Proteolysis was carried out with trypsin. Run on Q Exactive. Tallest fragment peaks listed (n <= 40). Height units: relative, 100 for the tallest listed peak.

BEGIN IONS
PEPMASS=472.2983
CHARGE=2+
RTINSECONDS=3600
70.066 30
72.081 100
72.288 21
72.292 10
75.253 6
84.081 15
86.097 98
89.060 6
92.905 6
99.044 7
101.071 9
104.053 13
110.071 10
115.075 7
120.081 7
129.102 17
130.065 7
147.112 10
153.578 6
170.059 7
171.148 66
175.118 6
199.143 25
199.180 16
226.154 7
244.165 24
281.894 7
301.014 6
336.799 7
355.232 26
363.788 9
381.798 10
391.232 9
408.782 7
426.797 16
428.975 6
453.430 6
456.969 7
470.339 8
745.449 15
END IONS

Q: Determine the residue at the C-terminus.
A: K, lysine.

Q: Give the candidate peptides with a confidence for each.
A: VVLIQFPK
Chance of being right: 95%

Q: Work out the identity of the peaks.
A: 70.066 -> imm. P, 72.081 -> imm. V, 84.081 -> imm. K-NH3, 86.097 -> imm. L/I, 101.071 -> imm. Q, 120.081 -> imm. F, 129.102 -> y1-H2O+, 147.112 -> y1+, 171.148 -> a2+, 199.143 -> b2+, 226.154 -> y2-H2O+, 244.165 -> y2+, 355.232 -> LIQ internal, 391.232 -> y3+